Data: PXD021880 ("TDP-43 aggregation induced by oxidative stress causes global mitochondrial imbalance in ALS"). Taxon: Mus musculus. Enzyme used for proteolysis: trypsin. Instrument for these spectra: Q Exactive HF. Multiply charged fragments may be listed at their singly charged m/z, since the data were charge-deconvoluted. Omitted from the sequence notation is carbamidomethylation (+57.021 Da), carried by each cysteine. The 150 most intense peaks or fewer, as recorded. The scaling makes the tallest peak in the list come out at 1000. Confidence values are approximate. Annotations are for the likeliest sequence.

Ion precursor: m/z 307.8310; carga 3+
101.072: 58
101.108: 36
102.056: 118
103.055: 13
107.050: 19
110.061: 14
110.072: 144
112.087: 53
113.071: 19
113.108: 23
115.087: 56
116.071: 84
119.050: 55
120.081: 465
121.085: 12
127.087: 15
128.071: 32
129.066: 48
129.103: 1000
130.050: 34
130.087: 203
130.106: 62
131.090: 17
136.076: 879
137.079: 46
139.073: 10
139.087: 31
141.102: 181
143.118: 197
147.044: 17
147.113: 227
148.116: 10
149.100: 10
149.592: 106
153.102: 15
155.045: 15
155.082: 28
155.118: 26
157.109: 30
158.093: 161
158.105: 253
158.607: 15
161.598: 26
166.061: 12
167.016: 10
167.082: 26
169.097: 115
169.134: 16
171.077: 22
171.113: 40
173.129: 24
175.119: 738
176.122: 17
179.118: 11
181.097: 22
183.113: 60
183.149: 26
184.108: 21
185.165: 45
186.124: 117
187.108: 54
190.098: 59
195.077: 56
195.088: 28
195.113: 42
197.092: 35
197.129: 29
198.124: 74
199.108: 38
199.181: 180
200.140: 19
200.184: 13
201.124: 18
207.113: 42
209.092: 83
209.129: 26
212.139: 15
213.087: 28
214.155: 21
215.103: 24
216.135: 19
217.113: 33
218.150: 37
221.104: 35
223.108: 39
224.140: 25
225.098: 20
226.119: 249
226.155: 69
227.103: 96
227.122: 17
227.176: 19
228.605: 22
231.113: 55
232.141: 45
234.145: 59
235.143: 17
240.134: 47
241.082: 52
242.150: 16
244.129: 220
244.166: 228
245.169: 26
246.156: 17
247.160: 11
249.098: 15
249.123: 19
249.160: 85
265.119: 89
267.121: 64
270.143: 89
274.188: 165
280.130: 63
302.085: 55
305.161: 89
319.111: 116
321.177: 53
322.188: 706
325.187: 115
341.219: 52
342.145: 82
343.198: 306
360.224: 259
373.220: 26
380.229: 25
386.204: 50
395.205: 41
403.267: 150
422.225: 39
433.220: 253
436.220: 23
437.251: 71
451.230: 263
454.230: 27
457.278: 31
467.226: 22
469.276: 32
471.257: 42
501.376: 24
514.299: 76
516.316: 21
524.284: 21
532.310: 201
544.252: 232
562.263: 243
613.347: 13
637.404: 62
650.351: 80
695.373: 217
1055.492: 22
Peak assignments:
imm Q 101.072
a1 101.108
imm E 102.056
imm R-NH3 112.087
imm F 120.081
imm F iso1 121.085
y1-H2O 157.109
y1-NH3 158.093
y2++ 161.598
y1 175.119
y1 iso1 176.122
a2 216.135
y3-H2O++ 217.113
y3++ 226.119
b2-NH3 227.103
b2 244.129
y2-NH3 305.161
y2 322.188
b3-H2O 325.187
b3 343.198
y3-H2O 433.220
y3 451.230
b4-NH3 454.230
b4 471.257
y4-NH3 562.263
Matches: {"KDVQEFR": "fairly high, 85%", "something else": "very low, 15%"}
Mods: none
Monoisotopic mass: 920.4716 Da
Precursor error: -0.4 ppm
Bonds covered: 5 of 6
Organism: Mus musculus
Observed mass: 920.471 Da
Stretches of unproven order: K1-D2